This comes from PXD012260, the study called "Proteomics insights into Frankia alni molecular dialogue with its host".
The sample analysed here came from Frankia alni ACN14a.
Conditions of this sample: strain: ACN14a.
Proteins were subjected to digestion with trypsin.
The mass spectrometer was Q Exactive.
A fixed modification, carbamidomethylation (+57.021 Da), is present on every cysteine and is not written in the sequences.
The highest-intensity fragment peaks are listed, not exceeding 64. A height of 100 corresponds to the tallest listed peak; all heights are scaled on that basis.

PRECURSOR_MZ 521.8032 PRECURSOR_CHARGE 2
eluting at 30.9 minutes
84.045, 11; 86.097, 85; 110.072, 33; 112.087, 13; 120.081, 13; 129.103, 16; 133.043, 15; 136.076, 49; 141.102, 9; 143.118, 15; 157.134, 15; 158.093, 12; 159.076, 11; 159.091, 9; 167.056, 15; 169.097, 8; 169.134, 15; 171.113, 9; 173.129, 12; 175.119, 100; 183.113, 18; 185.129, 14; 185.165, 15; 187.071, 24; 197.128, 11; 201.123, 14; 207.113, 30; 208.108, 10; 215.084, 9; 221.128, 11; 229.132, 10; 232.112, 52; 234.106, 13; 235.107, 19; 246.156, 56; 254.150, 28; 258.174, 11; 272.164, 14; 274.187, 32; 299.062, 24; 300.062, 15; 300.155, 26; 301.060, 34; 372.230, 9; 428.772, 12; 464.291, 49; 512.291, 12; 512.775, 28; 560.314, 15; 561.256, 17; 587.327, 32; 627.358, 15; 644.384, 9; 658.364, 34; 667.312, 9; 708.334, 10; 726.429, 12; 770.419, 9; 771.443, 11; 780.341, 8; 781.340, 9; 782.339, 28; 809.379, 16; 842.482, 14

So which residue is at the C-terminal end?
Arginine, symbol R.

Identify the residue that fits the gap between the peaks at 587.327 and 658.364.
The peaks are 71.037 apart, matching alanine (A) with residue mass 71.037.

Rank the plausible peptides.
- VTALAGGIGGAR (prob. 0.99)

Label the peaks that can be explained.
y1 +R 175.12
y2 +A 246.16
y7 587.33
y8 +A 658.36
y9 +L 771.44
y10 +A 842.48
b2 +VT 201.12
b3 +A 272.16
y1-17 158.09
y2-17 229.13
b2-18 183.11
b3-18 254.15
a2 173.13
immonium L/I 86.10
immonium R-17 112.09

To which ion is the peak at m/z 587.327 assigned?
m/z 587.327, ion y7, the last 7 residues (GGIGGAR), charge 1+.

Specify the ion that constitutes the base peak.
m/z 175.119 is due to y1, that is, the last residue (R), charge 1+.

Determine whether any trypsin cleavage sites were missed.
No missed sites.

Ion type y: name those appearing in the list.
y1, y2, y7, y8, y9 and y10.